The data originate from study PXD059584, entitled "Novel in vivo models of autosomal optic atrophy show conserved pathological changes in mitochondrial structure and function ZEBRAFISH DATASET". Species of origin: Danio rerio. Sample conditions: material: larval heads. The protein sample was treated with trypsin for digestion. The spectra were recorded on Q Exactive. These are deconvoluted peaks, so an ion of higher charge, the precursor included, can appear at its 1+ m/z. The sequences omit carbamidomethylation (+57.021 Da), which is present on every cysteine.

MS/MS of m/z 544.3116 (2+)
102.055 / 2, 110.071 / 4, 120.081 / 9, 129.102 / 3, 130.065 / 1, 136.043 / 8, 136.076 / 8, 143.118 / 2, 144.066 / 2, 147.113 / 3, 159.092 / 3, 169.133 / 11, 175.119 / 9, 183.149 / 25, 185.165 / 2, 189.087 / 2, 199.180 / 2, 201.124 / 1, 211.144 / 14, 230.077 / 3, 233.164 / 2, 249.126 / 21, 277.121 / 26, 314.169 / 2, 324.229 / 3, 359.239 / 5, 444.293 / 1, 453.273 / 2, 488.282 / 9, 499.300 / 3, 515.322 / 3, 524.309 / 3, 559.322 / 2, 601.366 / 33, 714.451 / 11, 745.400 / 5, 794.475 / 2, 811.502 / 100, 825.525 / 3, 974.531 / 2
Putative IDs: {"LM[+31.9898]PILEAIR": 0.90}
PTMs: dioxidation on M2; Calculated mass: 1086.6107 Da; Bond coverage: 7 of 8; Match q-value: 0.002; Precursor neutral mass: 1086.609 Da
Interpreted peaks:
y7 811.502
y5 601.366
b2 277.121
PI-CO internal 183.149
a2 249.126
PI internal 211.144
y6 714.451
y1 175.119
y4 488.282
y3 359.239
PILEA internal 524.309
PIL internal 324.229
y8 974.531
y7-NH3 794.475
LEA internal 314.169
PILE internal 453.273
E immonium 102.055